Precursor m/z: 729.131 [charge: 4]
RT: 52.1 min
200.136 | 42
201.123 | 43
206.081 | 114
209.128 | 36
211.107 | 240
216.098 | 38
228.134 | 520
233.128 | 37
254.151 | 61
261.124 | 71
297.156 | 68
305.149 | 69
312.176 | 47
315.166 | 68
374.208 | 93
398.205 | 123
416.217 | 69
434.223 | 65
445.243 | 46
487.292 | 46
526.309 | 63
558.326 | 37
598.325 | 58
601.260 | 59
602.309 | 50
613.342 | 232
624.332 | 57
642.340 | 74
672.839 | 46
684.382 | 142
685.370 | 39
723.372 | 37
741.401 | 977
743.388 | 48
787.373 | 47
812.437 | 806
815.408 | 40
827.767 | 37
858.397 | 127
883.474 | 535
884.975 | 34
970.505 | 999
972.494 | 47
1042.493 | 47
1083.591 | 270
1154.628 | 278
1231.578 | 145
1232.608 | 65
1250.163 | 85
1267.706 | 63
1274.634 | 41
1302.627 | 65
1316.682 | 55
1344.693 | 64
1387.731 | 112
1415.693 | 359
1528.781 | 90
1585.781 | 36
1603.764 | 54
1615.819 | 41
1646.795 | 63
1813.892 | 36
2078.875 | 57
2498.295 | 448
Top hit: VQSTPGSSSGQEKPYIIAISAAGASTLHR
Est. probability: 99%
Calculated mass: 2912.4992 Da | Cleavages seen: 14 of 28 | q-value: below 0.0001
Fragment annotation: 201.123: int. IS | 211.107: b2-NH3+ | 216.098: int. QS | 228.134: b2+ | 233.128: int. PY-CO | 261.124: int. PY | 297.156: b3-H2O+ | 312.176: y2+ | 315.166: b3+ | 374.208: int. PYI | 398.205: b4-H2O+ | 416.217: b4+ | 487.292: int. PYII | 526.309: y4+ | 558.326: int. PYIIA | 613.342: y5+ | 684.382: y6+ | 741.401: y7+ | 812.437: y8+ | 883.474: y9+ | 970.505: y10+ | 1083.591: y11+ | 1154.628: y12+ | 1267.706: y13+ | 1646.795: b16+ | 1813.892: b18-NH3+ | 2498.295: y25+

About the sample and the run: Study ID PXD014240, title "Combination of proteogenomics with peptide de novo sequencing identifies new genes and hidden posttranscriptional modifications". The specimen is from Sordaria macrospora. Sample details: strain: R19027 (wild type); genotype: wild type; genome: PRJNA391581; material: mycelium; time: 7 days; medium: BMM liquid medium; method: trypsin digestion, pH 8. Protease for the digest: trypsin.